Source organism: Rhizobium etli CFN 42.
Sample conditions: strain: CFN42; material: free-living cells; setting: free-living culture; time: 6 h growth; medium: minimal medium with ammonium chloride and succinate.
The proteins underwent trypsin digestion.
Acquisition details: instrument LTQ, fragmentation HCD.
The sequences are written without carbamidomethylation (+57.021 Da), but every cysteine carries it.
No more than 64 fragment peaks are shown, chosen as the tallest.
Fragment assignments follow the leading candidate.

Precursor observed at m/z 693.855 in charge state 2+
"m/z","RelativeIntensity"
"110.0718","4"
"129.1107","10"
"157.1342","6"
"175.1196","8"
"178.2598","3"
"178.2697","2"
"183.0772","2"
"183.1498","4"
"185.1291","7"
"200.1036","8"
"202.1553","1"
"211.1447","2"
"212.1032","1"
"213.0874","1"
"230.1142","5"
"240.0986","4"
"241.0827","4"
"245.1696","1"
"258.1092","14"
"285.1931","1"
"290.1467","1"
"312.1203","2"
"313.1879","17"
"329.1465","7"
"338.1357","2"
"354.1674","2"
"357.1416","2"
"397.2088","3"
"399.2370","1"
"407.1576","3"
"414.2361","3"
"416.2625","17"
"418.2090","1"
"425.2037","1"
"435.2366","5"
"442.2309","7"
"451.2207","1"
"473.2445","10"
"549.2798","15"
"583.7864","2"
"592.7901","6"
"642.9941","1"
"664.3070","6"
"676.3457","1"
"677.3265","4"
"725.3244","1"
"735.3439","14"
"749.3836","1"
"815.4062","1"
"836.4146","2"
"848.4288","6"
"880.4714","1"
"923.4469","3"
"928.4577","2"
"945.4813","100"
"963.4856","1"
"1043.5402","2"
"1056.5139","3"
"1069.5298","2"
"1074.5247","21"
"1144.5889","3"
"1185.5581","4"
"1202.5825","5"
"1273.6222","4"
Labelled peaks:
m/z 175.12: y1 +R
m/z 435.24: y3 +PY
m/z 549.28: y4 +N
m/z 664.31: y5 +D
m/z 735.34: y6 +A
m/z 848.43: y7 +I
m/z 945.48: y8 +P
m/z 473.24: y8^2+
m/z 1074.52: y9 +E
m/z 1202.58: y10 +Q
m/z 1273.62: y11 +A
m/z 185.13: b2 +IA
m/z 313.19: b3 +Q
m/z 442.23: b4 +E
m/z 418.21: y3-NH3
m/z 928.46: y8-NH3
m/z 1056.51: y9-H2O
m/z 1185.56: y10-NH3
m/z 592.79: y10-H2O^2+
m/z 425.20: b4-NH3
m/z 157.13: a2
m/z 285.19: a3
m/z 414.24: a4
m/z 183.15: internal-PI-CO
m/z 200.10: internal-AQ
m/z 211.14: internal-PI
m/z 212.10: internal-NP
m/z 230.11: internal-QE-CO
m/z 240.10: internal-QE-H2O
m/z 258.11: internal-QE
m/z 329.15: internal-AQE
m/z 397.21: internal-PIAD
Putative IDs:
1) IAQEPIADNPYR - very high, 99%
Mods: none | Intensity explained: 78% | Bonds covered: 10 of 11 | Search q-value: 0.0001 | Protein: Lipoprotein (RHE_PB00160, Q2K283) | Location: 225-236 | Measured neutral mass: 1385.695 Da | Order not shown by the fragments: P10-Y11